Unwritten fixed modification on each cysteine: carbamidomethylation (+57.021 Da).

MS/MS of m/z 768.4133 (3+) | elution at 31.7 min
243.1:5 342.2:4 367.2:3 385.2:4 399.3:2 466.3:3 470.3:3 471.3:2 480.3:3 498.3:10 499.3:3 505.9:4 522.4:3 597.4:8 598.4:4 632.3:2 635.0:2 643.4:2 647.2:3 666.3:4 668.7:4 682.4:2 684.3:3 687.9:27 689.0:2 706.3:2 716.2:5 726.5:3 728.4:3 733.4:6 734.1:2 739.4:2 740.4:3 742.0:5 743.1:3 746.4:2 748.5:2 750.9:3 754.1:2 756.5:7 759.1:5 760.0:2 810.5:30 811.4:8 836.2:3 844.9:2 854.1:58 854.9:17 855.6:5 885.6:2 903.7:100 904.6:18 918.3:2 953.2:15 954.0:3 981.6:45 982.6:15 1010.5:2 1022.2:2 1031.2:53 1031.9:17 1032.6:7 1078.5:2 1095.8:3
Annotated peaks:
* 243.1 = b2
* 342.2 = b3
* 367.2 = y3-H2O
* 385.2 = y3
* 399.3 = b4
* 480.3 = b5-H2O
* 498.3 = b5
* 499.3 = b5 M+1
* 522.4 = y4
* 597.4 = b6
* 598.4 = b6 M+1
* 684.3 = b7
* 687.9 = y20+++
* 746.4 = y6-H2O
* 810.5 = y15++
* 854.1 = y16++
* 903.7 = y17++
* 953.2 = y18++
* 981.6 = y19++
* 1031.2 = y20++
* 1095.8 = y21++
Hits:
* IEVGVVSSPVAASDDIEIHPIR, almost certain, 99%
Modified residues: none | Error: +0.5 ppm | Bond coverage: 9 of 21 | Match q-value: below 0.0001 | Observed mass: 2302.218 Da

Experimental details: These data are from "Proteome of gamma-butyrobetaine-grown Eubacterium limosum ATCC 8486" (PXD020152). Derived from Eubacterium limosum. Recorded for this sample: strain: ATCC 8486; genome: CP019962.1; material: cells; treatment: gamma-butyrobetaine as growth substrate; dose: 50 mM; medium: defined anaerobic low salt medium. The digestion used trypsin. Instrument used: Orbitrap Fusion. Expect fragment mass errors of up to 0.5 m/z.